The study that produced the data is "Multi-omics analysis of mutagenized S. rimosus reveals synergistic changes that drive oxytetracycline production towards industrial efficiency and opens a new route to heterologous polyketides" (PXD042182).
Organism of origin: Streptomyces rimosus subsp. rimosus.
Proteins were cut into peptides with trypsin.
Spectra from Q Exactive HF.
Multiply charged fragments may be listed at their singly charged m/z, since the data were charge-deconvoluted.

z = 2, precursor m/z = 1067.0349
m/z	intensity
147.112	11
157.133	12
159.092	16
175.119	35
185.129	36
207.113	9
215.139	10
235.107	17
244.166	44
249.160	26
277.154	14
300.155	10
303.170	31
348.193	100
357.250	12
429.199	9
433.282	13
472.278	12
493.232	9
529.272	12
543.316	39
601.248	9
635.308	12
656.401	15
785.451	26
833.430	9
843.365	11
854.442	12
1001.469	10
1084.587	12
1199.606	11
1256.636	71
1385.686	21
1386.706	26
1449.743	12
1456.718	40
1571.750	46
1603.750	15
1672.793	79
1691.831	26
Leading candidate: IAYITDAEGDDAIEIADLPK (confident)
Chemical formula: C94H149N21O35
Error: +1.3 ppm
Matched intensity: 71%
Bonds covered: 15 of 19
From protein: Tricorn protease homolog (SRIMR7_24265, A0ABY3Z4S8)
Order not shown by the fragments: I1-A2, D11-E14
Explained peaks: y_1 +K = 147.112, y_2 +P = 244.166, y_3 +L = 357.250, y_4 +D = 472.278, y_5 +A = 543.316, y_6 +I = 656.401, y_10 = 1084.587, y_11 +D = 1199.606, y_12 +G = 1256.636, y_13 +E = 1385.686, y_14 +A = 1456.718, y_15 +D = 1571.750, y_16 +T = 1672.793, b_2 +IA = 185.129, b_3 +Y = 348.193, a_2 = 157.133, internal AY-CO = 207.113, internal IT = 215.139, internal AY = 235.107, internal YI-CO = 249.160, internal YI = 277.154, internal DAI = 300.155, internal DAIE = 429.199, internal YITD = 493.232